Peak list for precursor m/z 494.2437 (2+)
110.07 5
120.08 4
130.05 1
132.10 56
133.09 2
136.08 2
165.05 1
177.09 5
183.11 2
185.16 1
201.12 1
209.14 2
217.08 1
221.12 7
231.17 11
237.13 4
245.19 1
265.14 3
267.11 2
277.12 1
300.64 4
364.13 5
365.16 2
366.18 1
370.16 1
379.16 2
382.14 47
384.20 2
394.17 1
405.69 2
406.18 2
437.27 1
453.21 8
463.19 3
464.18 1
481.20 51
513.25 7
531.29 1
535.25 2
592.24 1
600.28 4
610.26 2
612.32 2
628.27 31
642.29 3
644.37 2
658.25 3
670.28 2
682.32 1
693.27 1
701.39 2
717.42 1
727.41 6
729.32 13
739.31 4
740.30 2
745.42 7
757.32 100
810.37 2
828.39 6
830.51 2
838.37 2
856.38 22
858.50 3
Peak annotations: 132.10 [y1]; 231.17 [y2]; 382.14 [b3]; 481.20 [b4]; 628.27 [b5]; 757.32 [b6]; 379.16 [b6++]; 856.38 [b7]; 364.13 [b3-H2O]; 463.19 [b4-H2O]; 739.31 [b6-H2O]; 370.16 [b6-H2O++]; 838.37 [b7-H2O]; 217.08 [a2]; 453.21 [a4]; 600.28 [a5]; 729.32 [a6]; 828.39 [a7]; 209.14 [int. HV-CO]; 237.13 [int. HV]; 267.11 [int. EH]; 277.12 [int. FE]; 366.18 [int. EHV]; 384.20 [int. HVF]; 513.25 [int. EHVF]; 110.07 [immonium H]; 120.08 [immonium F]
Interpretation: DEHVFEVI [near certain]
Modified residues: none | Theoretical neutral mass: 986.4709 Da | Precursor error: +2.0 ppm | Matched intensity: 82% | Bond coverage: 5 of 7 | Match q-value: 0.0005 | From protein: Epoxide hydrolase 1 (EPHX1, P07099) | Observed mass: 986.473 Da | Stretches of unproven order: D1-H3

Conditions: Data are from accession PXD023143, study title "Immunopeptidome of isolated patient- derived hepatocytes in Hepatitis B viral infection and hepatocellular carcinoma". Sample source (organism): Homo sapiens. Sample details: extract: HLA-I bound peptides (immunoprecipitation). The analysis was done without digesting the sample with a protease. Spectra from Orbitrap Fusion Lumos, fragmentation method HCD.